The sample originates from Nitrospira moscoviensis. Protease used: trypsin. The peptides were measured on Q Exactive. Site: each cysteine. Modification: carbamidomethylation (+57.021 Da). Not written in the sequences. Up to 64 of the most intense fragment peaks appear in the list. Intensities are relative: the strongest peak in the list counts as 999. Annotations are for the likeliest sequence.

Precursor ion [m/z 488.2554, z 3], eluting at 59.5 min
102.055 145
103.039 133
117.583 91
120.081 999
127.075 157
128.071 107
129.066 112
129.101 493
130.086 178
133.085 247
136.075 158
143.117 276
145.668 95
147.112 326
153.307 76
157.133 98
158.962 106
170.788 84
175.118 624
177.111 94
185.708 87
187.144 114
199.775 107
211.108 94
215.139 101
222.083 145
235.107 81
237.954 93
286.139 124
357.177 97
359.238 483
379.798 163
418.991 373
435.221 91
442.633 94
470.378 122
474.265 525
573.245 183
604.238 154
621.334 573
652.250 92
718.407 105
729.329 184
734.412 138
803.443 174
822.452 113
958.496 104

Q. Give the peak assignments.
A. 102.055: imm E | 120.081: imm F | 175.118: y1+ | 286.139: int. GEV | 359.238: y3+ | 474.265: y4+ | 573.245: b5+ | 621.334: y5+ | 729.329: b7+ | 734.412: y6+

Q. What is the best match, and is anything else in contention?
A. KEEGEVGLFDALR (almost certain)

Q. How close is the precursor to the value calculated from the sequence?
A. Calc. m/z 488.2561, error -1.4 ppm.